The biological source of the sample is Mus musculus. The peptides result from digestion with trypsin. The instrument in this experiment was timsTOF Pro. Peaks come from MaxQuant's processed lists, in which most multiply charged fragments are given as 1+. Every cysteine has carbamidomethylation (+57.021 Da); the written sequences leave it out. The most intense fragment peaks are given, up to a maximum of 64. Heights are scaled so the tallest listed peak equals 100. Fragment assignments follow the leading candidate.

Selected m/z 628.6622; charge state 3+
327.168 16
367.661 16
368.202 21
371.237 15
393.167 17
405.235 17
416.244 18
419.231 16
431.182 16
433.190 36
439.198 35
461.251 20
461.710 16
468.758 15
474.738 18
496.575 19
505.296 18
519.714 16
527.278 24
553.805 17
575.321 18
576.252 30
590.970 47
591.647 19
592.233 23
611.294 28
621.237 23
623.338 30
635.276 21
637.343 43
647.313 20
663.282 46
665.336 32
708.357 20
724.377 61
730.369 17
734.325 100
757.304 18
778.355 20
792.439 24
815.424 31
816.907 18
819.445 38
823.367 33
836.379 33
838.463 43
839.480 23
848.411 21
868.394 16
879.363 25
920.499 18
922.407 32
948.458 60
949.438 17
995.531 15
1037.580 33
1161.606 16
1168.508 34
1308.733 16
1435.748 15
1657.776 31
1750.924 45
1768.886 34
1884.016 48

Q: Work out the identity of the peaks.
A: y4+ = 439.198, y5+ +H = 576.252, y6+ +S = 663.282, y7+ +A = 734.325, y7++ = 367.661, y9+ +TL = 948.458, y9++ = 474.738, y12++ +LLV = 637.343, y16+++ = 590.970, b5+ = 611.294, b6+ +L = 724.377, b7++ +L = 419.231, b9+ +VT = 1037.580, b12+ +LAS = 1308.733, b16+ = 1750.924, y13-H2O++ = 708.357, b7-H2O+ = 819.445, internal ASHH = 433.190

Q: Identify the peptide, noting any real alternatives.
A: LLSHCLLVTLASHHPAD (confidence 0.99)